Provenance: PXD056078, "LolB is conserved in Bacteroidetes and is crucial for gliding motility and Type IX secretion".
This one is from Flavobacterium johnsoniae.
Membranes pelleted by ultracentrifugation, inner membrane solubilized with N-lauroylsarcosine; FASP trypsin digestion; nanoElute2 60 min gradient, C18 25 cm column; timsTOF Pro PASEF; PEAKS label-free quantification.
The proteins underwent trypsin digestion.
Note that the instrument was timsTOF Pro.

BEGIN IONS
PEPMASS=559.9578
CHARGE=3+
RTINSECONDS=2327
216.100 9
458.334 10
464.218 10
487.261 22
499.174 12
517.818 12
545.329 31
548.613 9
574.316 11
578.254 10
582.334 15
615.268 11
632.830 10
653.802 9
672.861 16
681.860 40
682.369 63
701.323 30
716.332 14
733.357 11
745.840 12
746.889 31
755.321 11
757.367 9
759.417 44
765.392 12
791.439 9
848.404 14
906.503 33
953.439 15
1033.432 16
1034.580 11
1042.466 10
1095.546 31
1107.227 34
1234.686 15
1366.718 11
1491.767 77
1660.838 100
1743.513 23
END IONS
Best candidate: WEEAQKFDVGLDLK
Probability correct: 90%
Modified residues: none | Calculated mass: 1676.8410 Da | Precursor error: +6.3 ppm | Cleavages seen: 6 of 13 | Neutral mass: 1676.852 Da
Explained peaks:
- 545.329: y5
- 672.861: y12-H2O 2+
- 681.860: y12 2+
- 701.323: b12-NH3 2+
- 755.321: b6-NH3
- 757.367: b13-H2O 2+
- 759.417: y7
- 906.503: y8
- 1034.580: y9
- 1491.767: y13